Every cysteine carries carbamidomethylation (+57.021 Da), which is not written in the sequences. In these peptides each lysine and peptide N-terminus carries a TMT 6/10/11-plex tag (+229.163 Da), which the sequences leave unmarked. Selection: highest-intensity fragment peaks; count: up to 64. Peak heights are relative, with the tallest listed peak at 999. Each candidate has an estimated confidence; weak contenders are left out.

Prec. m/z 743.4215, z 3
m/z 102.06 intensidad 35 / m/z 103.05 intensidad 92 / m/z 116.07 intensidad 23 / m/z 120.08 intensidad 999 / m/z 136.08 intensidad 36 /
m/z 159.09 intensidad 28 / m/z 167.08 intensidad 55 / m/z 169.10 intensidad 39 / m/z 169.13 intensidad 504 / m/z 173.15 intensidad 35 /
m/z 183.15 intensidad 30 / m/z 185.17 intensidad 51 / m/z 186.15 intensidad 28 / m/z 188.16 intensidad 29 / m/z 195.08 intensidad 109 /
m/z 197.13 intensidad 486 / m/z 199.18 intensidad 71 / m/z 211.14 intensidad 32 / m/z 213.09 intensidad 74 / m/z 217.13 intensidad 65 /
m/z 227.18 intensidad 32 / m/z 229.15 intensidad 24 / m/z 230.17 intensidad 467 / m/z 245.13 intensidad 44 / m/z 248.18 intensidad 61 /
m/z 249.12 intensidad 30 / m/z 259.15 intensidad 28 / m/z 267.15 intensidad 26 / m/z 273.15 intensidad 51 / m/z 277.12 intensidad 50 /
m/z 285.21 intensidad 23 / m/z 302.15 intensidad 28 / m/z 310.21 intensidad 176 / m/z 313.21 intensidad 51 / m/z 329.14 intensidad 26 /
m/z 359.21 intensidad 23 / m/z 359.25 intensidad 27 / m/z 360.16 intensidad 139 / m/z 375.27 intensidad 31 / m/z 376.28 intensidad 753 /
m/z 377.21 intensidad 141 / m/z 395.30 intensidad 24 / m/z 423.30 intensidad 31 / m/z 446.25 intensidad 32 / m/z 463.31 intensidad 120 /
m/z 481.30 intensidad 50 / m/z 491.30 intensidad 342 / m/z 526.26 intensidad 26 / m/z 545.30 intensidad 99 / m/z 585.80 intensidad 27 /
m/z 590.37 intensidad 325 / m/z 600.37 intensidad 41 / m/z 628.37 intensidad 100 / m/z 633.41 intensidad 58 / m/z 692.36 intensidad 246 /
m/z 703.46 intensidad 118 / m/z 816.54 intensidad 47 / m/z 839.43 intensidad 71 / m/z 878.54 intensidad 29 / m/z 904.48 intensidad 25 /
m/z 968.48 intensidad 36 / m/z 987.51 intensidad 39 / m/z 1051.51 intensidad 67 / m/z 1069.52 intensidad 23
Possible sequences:
  M(+15.99)PAFFETFPVILVDK: 99%
Chemical formula: C102[13C]8H168N18[15N]2O26S
Calculated mass: 2227.2368 Da
Precursor error: +2.6 ppm
Backbone bonds with an ion: 11 of 14
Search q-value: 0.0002
From protein: Photosystem II CP47 reaction center protein (psbB, Q4G3C5)
Residues: 359-373
Order not shown by the fragments: P2-A3, F8-V10
Annotation: {"102.06": "E immonium", "120.08": "F immonium", "169.10": "int PA", "169.13": "int PV-CO", "197.13": "int PV", "199.18": "int IL-CO", "217.13": "int FP-CO", "227.18": "int IL", "230.17": "whole tag", "245.13": "int FP", "249.12": "int TF", "277.12": "int FE", "310.21": "int PVI", "359.25": "y1-NH3+", "376.28": "y1+", "377.21": "b1+", "423.30": "int PVIL", "481.30": "b3-CH4SO+", "491.30": "y2+", "545.30": "b3+", "590.37": "y3+", "628.37": "b4-CH4SO+", "692.36": "b4+", "703.46": "y4+", "816.54": "y5+", "839.43": "b5+", "904.48": "b6-CH4SO+", "968.48": "b6+", "1051.51": "b7-H2O+", "1069.52": "b7+"}

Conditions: Material from Emiliania huxleyi was analysed. The proteins underwent trypsin digestion. Fragmentation was carried out by HCD, with Q Exactive HF as the instrument.